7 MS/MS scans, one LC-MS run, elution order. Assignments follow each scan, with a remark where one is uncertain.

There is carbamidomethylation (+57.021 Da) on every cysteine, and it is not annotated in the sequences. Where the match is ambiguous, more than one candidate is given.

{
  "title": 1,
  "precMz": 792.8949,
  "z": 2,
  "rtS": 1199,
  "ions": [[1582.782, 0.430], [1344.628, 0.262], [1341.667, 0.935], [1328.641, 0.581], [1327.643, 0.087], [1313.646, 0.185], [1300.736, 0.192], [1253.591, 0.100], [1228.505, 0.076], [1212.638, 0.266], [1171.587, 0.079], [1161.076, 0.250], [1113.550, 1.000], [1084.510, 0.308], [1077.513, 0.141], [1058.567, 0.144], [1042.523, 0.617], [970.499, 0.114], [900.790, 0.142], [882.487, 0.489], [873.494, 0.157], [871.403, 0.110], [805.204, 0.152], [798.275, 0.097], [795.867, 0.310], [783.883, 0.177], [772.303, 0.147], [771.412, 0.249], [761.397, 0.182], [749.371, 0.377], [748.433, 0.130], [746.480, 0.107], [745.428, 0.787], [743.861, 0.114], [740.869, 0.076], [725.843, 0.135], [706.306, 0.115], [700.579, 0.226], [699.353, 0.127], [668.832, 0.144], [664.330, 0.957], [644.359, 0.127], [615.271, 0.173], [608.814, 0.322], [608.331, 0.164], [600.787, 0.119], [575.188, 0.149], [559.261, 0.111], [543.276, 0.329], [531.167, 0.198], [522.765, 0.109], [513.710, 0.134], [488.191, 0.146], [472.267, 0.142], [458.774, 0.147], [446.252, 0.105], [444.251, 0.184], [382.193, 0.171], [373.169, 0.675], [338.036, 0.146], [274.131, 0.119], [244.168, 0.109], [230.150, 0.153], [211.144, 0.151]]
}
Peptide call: no confident match

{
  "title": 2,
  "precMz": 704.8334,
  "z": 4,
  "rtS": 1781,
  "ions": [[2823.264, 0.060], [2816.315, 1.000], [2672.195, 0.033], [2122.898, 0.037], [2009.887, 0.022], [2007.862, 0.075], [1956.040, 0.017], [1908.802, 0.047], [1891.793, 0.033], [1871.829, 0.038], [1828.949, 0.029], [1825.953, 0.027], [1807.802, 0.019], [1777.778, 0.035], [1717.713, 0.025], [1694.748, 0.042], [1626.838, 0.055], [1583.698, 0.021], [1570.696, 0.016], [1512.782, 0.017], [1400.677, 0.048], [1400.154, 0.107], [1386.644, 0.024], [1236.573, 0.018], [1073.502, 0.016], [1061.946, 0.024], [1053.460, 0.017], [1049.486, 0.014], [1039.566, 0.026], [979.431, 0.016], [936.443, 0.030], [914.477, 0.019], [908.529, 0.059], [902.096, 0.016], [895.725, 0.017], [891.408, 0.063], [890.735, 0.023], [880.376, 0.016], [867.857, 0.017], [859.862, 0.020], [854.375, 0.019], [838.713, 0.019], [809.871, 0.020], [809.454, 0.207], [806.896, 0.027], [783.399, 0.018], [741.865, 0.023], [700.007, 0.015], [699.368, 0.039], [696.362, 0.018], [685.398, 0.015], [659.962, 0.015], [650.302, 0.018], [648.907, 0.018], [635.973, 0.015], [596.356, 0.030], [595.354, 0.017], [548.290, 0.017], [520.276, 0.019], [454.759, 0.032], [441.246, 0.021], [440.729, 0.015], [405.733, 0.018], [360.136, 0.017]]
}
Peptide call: LVRPEVDVMCTAFHDNEETFLKK, carrying a potassium ion in place of a proton (+37.956 Da) at an undetermined site
Confidence in the match: uncertain
Fragment annotation: y(14) (1777.778), y(15) (1908.802), y(16) (2007.862), y(17) (2122.898), y(17)++ (1061.946), b(5) (595.354), b(7) (809.454), b(8) (908.529), b(8)++ (454.759), b(9) (1039.566), b(9)++ (520.276), b(22)+++ (890.735), y(14)-H2O++ (880.376), y(15)-NH3 (1891.793), y(17)-NH3++ (1053.460), precursor (2816.315)

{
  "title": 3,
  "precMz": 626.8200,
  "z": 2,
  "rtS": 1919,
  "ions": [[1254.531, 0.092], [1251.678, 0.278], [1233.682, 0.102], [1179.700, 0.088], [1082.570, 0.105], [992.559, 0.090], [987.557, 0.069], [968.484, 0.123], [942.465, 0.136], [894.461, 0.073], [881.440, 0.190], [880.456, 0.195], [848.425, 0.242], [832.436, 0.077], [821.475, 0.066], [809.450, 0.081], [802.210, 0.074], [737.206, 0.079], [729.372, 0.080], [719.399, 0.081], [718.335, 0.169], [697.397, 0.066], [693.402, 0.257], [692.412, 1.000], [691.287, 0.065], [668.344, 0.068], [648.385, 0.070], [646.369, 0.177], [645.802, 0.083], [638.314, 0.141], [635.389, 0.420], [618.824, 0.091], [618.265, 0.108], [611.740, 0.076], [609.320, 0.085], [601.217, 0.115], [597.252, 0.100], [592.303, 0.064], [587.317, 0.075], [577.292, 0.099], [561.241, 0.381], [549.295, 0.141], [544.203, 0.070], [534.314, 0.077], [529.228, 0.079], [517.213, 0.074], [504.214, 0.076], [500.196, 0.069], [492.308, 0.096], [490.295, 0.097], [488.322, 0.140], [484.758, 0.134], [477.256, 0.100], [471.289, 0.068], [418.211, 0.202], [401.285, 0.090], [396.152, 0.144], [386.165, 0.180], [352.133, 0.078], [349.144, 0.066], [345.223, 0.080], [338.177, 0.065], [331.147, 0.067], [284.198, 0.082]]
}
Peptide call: ET(-h2o)SNFGFSLLR
Confidence in the match: uncertain
Lower-ranked matches: E(-h2o)TSNFGFSLLR (outside chance); ETS(-h2o)NFGFSLLR (outside chance)
Too few site-determining ions to place the modification firmly.
Fragment annotation for the first candidate: y(3) (401.285), y(4) (488.322), y(5) (635.389), y(6) (692.412), y(8)++ (477.256), b(5) (561.241), y(4)-NH3 (471.289), y(7)-H2O (821.475), b(4)-H2O (396.152), b(5)-NH3 (544.203), b(6)-NH3 (601.217)

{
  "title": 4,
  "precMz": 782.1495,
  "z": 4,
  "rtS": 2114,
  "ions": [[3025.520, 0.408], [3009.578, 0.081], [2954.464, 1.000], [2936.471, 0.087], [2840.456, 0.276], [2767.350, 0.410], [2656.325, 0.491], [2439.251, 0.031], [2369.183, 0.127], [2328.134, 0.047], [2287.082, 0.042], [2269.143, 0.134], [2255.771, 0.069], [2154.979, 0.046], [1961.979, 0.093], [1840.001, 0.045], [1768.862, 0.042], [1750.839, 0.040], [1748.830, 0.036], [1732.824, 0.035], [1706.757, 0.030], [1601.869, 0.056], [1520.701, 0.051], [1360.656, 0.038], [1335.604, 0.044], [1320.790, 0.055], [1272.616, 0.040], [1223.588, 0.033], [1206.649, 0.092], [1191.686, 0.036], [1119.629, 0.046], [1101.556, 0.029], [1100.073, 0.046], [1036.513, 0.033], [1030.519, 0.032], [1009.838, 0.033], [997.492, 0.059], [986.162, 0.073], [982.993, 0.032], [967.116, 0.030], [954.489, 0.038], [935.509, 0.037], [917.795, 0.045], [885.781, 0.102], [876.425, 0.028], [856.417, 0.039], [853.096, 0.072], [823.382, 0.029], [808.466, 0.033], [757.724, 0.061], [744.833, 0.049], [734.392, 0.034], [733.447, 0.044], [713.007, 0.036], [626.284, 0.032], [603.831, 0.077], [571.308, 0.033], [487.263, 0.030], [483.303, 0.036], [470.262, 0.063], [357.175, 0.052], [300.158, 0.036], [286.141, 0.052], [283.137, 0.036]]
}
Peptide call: no confident match

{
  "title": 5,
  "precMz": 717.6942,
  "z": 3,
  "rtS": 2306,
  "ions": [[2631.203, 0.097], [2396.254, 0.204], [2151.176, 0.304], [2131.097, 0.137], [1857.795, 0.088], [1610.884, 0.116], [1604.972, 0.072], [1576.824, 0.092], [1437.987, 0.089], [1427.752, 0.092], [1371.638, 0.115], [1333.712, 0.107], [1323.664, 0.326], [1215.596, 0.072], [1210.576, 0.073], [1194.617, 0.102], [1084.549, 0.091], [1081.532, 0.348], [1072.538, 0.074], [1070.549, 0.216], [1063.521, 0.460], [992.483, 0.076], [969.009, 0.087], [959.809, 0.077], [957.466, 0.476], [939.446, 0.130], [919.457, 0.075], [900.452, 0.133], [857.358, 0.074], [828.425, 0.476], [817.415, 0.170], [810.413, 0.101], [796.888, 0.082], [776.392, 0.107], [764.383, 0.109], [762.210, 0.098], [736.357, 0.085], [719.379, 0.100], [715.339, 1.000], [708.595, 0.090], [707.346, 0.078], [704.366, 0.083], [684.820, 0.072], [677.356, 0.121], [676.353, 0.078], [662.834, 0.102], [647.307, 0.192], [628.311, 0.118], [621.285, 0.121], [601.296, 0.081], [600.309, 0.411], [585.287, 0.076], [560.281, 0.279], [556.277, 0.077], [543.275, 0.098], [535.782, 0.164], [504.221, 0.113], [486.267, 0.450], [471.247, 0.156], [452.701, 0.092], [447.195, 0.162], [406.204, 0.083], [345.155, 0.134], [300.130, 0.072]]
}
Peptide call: unknown

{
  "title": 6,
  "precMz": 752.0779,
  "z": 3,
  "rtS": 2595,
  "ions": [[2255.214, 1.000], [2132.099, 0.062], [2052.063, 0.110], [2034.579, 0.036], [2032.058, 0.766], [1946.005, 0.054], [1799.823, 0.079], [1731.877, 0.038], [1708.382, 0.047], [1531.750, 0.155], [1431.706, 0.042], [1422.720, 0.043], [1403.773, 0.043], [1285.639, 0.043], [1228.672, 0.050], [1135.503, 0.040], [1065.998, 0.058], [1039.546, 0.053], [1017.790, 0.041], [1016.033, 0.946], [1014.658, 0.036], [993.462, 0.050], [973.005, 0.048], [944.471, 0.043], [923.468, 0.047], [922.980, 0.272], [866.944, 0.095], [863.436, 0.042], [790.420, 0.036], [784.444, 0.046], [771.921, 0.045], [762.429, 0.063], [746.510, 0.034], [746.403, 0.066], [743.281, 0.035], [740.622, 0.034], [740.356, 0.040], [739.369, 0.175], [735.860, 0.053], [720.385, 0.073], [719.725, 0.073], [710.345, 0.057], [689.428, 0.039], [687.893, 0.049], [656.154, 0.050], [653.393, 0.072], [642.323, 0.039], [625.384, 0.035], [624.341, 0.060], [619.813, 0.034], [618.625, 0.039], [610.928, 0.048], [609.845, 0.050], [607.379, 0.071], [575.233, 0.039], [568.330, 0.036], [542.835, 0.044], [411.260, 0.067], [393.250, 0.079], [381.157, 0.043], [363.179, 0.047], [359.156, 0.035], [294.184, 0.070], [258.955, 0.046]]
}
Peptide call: (+26)-VVSVLTVLHQDWLNGKEYK
Confidence in the match: uncertain
Fragment annotation: y(5) (624.341), b(4) (411.260), b(6) (625.384), b(12) (1403.773), b(3)-H2O (294.184), b(4)-H2O (393.250), b(6)-H2O (607.379), b(10)-H2O++ (542.835), precursor-NH3+++ (746.403)

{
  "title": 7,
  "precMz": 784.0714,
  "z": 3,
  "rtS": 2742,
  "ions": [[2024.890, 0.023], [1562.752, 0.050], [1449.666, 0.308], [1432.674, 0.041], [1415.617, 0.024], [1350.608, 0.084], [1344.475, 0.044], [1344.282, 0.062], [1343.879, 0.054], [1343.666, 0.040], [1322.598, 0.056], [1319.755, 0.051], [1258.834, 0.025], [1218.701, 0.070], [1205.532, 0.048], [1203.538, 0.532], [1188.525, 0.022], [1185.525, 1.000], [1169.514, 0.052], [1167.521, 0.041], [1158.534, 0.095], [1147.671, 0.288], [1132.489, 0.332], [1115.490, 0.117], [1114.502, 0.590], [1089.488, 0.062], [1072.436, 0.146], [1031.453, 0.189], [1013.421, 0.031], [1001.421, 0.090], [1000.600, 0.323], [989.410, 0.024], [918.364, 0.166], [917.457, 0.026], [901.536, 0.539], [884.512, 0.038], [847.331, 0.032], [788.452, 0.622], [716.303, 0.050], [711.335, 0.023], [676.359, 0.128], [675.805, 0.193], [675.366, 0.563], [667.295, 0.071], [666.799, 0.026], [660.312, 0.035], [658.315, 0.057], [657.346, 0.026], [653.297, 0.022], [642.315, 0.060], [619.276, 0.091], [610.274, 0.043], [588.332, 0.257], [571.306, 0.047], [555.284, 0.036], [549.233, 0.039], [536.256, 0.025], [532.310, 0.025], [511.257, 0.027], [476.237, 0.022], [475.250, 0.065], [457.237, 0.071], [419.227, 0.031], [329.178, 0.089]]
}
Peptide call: N(deam)NNEKDMALTAFVLISLQEAK
Confidence in the match: probable
Lower-ranked matches: NN(deam)NEKDMALTAFVLISLQEAK (outside chance)
Too few site-determining ions to place the modification firmly.
Intensity explained: 80%
Order not shown by the fragments: N1-M7, Q18-K21
Fragment annotation for the first candidate: y(4) (475.250), y(5) (588.332), y(6) (675.366), y(7) (788.452), y(8) (901.536), y(9) (1000.600), y(10) (1147.671), y(11) (1218.701), y(12) (1319.755), b(7) (847.331), b(8) (918.364), b(9) (1031.453), b(10) (1132.489), b(11) (1203.538), b(12) (1350.608), b(12)++ (675.805), b(13) (1449.666), b(14) (1562.752), y(3)-H2O (329.178), y(4)-H2O (457.237), y(5)-NH3 (571.306), y(6)-H2O (657.346), y(8)-NH3 (884.512), b(9)-H2O (1013.421), b(10)-H2O (1114.502), b(11)-H2O (1185.525), b(12)-H2O++ (666.799), b(12)-NH3++ (667.295), a(12) (1322.598), internal TAFV (419.227)

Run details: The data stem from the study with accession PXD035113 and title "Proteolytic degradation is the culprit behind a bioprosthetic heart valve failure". Material from Homo sapiens was analysed. The protein sample was treated with trypsin for digestion. Measured on maXis.